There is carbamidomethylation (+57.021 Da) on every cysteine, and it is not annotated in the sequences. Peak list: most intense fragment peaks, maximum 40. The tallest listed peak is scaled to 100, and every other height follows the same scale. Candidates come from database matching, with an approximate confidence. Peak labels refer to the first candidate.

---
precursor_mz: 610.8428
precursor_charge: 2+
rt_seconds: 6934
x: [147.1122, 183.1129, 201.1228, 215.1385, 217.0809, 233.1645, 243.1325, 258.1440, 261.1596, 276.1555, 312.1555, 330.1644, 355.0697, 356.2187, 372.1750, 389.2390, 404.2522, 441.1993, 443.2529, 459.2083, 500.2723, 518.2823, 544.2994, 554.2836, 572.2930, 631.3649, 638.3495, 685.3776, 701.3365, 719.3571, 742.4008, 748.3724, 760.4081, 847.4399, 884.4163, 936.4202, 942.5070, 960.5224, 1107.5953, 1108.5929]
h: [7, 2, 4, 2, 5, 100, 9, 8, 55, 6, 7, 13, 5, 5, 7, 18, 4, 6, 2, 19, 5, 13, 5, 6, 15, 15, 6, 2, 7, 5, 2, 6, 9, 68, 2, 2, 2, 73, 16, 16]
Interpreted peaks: {"147.1122": "y1", "276.1555": "y2", "389.2390": "y3", "518.2823": "y4", "631.3649": "y5", "760.4081": "y6", "847.4399": "y7", "960.5224": "y8", "1107.5953": "y9", "261.1596": "b2", "258.1440": "y2-H2O", "500.2723": "y4-H2O", "742.4008": "y6-H2O", "942.5070": "y8-H2O", "233.1645": "a2", "183.1129": "int(IS-H2O)", "201.1228": "int(IS)", "215.1385": "int(EL-CO)", "217.0809": "int(SE)", "243.1325": "int(EL)", "312.1555": "int(ISE-H2O)", "330.1644": "int(ISE)", "356.2187": "int(LEL)", "372.1750": "int(ELE)", "443.2529": "int(ISEL)", "459.2083": "int(SELE)", "1108.5929": "y9+i"}
Hits:
- IFISELELEK 99%
Mods: none | Precursor mass error: +0.9 ppm | Backbone bonds with an ion: 9 of 9 | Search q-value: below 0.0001 | Observed mass: 1219.671 Da | Stretches of unproven order: none

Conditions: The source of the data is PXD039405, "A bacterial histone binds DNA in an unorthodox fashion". Conditions of this sample: organism: Bdellovibrio bacteriovorus; material: cells; extract: whole cell extract; method: Q Exactive, HCD, 120 min gradient. The enzyme used for digestion was trypsin. Fragmentation technique: HCD.